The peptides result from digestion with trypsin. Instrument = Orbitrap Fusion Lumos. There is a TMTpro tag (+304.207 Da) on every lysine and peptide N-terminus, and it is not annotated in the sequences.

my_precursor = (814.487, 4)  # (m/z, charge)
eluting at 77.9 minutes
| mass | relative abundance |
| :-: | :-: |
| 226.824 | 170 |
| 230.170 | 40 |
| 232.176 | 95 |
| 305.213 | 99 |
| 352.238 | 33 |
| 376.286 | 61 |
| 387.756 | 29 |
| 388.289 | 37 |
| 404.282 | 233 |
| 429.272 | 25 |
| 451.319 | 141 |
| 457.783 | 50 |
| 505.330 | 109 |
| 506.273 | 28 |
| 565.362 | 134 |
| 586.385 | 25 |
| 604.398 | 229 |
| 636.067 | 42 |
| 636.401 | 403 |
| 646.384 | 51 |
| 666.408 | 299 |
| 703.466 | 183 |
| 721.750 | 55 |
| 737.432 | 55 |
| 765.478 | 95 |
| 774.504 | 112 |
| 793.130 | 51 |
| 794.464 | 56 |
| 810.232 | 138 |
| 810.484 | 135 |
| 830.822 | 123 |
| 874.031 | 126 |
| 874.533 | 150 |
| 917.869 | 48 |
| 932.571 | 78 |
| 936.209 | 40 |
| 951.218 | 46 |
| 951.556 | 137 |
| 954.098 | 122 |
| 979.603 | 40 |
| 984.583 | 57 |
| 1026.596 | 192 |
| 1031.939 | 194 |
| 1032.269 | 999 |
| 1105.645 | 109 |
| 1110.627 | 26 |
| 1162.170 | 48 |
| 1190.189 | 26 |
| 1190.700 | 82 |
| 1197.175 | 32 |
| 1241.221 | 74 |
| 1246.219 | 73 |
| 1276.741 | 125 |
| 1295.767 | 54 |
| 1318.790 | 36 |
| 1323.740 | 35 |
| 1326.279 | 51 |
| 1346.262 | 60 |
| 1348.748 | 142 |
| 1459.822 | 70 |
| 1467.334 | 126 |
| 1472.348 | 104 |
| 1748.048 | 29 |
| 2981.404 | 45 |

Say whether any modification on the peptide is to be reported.
Negative.

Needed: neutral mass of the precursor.
A neutral mass of 3253.919 Da follows from (m/z − 1.00728) × 4.

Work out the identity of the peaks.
{"y1": 451.319, "y2": 565.362, "y3": 666.408, "y4": 765.478, "y6": 979.603, "y9": 1318.790, "y11^2": 954.098, "y11^3": 636.401, "y14^2": 1105.645, "y14^3": 737.432, "y16^2": 1190.700, "y17^2": 1241.221, "y18^2": 1276.741, "y19^2": 1326.279, "y21^3": 951.218, "b1": 404.282, "b2": 505.330, "b3": 604.398, "b4": 703.466, "b5": 774.504, "b7": 932.571, "b11": 1348.748, "b13^3": 646.384, "b15^3": 721.750, "b17^3": 793.130, "b18^3": 830.822, "b3-18": 586.385, "a1": 376.286, "p-17^4": 810.232, "tag ion": 305.213, "p-17^4 iso1": 810.484, "y21^3 iso1": 951.556}

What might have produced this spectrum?
1. VTVVATGIGMDKRPEITLVTNK - 99%

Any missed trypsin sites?
1 skipped, after K12.